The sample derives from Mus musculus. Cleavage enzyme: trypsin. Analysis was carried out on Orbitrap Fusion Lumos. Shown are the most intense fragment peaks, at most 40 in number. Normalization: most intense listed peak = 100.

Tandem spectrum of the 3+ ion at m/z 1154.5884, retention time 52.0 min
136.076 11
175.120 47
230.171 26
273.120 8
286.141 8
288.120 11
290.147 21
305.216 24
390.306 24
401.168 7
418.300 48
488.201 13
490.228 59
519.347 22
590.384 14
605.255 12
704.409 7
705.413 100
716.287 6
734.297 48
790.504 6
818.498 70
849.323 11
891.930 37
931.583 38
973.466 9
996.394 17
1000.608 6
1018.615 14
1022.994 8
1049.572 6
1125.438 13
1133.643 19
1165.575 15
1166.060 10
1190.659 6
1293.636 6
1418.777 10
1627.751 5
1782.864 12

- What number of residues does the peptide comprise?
  Number of residues: 25.

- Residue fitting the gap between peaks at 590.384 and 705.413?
  It works out to 115.029, which fits aspartate (D) (residue mass 115.027).

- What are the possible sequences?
  [TMTpro]-ITADLLSNGIDVYPQK[TMTpro]EFDEDAEDR
How sure: 0.90

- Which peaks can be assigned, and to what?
  imm(Y): 136.076
y_1: 175.120
y_2-NH3: 273.120
int(GID): 286.141
int(TAD): 288.120
y_2: 290.147
whole tag: 305.216
a_1: 390.306
b_1: 418.300
y_4: 490.228
b_2: 519.347
b_3: 590.384
y_5: 605.255
b_4: 705.413
y_6-H2O: 716.287
y_6: 734.297
a_5: 790.504
b_5: 818.498
y_7: 849.323
y_12++: 891.930
b_6: 931.583
y_13++: 973.466
y_8: 996.394
b_7-H2O: 1000.608
b_7: 1018.615
y_14++: 1022.994
y_9: 1125.438
y_12: 1782.864

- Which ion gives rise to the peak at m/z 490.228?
  The ion observed at m/z 490.228 is y_4. It represents the last 4 residues (AEDR), charge 1+.

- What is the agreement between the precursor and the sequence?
  Calculated m/z: 1154.5904; error: -1.8 ppm.

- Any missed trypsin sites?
  No cut occurred after K16, so the count is 1.

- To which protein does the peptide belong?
  Septin-9 (Septin9, Q80UG5), residues 459 to 483.